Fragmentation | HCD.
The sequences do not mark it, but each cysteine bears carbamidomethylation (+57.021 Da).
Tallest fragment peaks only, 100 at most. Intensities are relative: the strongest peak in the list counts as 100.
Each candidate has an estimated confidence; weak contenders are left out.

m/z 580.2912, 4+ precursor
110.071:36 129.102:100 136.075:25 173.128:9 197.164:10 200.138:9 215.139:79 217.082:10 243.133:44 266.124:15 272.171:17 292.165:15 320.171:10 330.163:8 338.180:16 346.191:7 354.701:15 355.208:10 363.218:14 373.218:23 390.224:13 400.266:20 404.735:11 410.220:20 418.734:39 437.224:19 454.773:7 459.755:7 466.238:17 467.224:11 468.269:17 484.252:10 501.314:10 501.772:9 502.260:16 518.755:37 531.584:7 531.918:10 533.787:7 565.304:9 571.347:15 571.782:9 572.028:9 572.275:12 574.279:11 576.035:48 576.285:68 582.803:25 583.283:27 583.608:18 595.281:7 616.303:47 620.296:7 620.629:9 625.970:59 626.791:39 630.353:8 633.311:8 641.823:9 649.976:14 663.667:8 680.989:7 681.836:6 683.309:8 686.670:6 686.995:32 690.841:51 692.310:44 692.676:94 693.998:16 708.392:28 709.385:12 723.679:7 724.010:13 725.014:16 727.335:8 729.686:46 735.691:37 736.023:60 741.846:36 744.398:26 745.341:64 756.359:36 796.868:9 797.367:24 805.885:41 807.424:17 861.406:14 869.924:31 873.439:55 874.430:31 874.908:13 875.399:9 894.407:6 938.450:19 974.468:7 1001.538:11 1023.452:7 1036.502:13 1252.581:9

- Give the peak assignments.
  110.07 = Imm-H; 136.08 = Imm-Y; 272.17 = y2; 320.17 = internal-SIH-H2O; 330.16 = internal-LES; 338.18 = internal-SIH; 346.19 = b6-NH3²⁺; 354.70 = b6²⁺; 355.21 = y3-H2O; 373.22 = y3; 410.22 = b7-NH3²⁺; 418.73 = b7²⁺; 437.22 = y7²⁺; 459.76 = b8-NH3²⁺; 466.24 = internal-SIHQ; 467.22 = internal-ESIH; 468.27 = b8²⁺; 484.25 = y4-H2O; 502.26 = y4; 518.76 = y8²⁺; 533.79 = b9²⁺; 571.35 = b5; 576.04 = prec-NH3⁴⁺; 576.29 = prec-NH3⁴⁺ iso1; 583.28 = y9²⁺; 616.30 = y5; 626.79 = y10²⁺; 633.31 = b11-NH3²⁺; 641.82 = b11²⁺; 649.98 = y16³⁺; 683.31 = y11-H2O²⁺; 692.31 = y11²⁺; 727.34 = y6-H2O; 741.85 = y12²⁺; 745.34 = y6; 796.87 = y13-H2O²⁺; 797.37 = y13-NH3²⁺; 873.44 = y7; 974.47 = y16²⁺; 1036.50 = y8; 1252.58 = y10

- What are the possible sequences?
  KLESIHQVMSEYKENETPR
ID confidence: 99%

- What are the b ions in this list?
  b5, b6, b7, b8, b9 and b11.

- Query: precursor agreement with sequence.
  Calculated m/z: 580.2916; error: -0.7 ppm.

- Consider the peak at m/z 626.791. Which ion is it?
  At m/z 626.791 the ion is y10²⁺, which denotes the last 10 residues (SEYKENETPR), charge 2+.

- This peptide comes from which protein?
  Putative ankyrin repeat domain-containing protein 26-like protein (ANKRD26P1, Q6NSI1), residues 212 to 230.